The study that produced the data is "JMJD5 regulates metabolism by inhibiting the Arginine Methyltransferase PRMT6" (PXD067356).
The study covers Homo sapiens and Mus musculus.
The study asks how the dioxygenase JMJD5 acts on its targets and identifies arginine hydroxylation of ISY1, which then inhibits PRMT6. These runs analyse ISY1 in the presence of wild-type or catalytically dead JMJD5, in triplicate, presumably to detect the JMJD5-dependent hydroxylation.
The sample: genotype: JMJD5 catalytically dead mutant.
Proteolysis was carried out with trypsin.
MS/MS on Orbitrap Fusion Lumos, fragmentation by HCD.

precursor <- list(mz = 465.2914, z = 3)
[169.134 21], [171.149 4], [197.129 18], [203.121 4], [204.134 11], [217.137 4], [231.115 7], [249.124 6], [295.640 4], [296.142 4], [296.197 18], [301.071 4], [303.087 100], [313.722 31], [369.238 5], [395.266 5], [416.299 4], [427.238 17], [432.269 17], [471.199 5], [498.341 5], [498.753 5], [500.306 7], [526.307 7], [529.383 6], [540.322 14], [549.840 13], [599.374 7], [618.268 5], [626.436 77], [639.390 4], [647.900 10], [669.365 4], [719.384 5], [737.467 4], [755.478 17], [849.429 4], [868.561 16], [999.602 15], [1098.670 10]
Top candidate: VPVVMLEPIRIK
Match probability: 99%
Competing matches: -
Mass error: -0.2 ppm | Bond coverage: 9 of 11 | Residues the ladder does not order: R10-K12
Identified fragments:
169.13	a2
197.13	b2
203.12	int. VM-CO
231.12	int. VM
296.20	b3
313.72	y5²⁺
369.24	y6-H2O²⁺
395.27	b4
416.30	y3
427.24	int. PVVM
432.27	y11³⁺
500.31	y8²⁺
526.31	b5
529.38	y4
540.32	int. PVVML
549.84	y9²⁺
599.37	y10²⁺
626.44	y5
639.39	b6
647.90	y11²⁺
669.37	int. PVVMLE
737.47	y6-H2O
755.48	y6
868.56	y7
999.60	y8
1098.67	y9